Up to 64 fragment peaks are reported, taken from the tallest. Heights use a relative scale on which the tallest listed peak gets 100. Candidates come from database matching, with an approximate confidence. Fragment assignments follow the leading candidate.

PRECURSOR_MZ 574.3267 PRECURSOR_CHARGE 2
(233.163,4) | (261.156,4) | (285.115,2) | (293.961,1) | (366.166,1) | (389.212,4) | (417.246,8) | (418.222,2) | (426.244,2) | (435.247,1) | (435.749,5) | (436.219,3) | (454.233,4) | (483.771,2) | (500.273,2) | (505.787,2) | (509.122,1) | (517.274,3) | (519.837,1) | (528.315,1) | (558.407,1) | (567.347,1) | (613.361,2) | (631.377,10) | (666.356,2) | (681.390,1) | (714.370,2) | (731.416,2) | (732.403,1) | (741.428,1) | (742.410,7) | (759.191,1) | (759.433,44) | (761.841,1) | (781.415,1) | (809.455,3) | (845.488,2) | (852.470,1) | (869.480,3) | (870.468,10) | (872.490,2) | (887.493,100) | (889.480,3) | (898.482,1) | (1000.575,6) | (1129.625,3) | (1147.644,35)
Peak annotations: {"887.493": "y6+", "759.433": "y5+", "1147.644": "parent+", "631.377": "y4+", "870.468": "y6-NH3+", "417.246": "y3+", "742.410": "y5-NH3+", "1000.575": "y7+", "233.163": "a2+", "261.156": "b2+", "389.212": "b3+", "517.274": "b4+", "869.480": "y6-H2O+", "731.416": "b5+", "613.361": "y4-H2O+", "714.370": "b5-NH3+", "435.247": "y6-H2O++", "741.428": "y5-H2O+"}
Likeliest peptide: FIQQK[+86.0368]LER - 0.90
Formula: C52H86N14O15
Theoretical neutral mass: 1146.6397 Da
Share of listed intensity explained: 82%
Bonds covered: 5 of 7
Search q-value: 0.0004
Taxon: Mus musculus
Measured neutral mass: 1146.639 Da

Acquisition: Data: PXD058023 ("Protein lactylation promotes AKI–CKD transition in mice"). The sample analysed here came from Mus musculus. Experimental condition: material: kidney. The protein sample was treated with trypsin for digestion. Acquired on timsTOF Pro. Processing: isotope clusters collapsed and converted to charge 1; other peaks left as measured.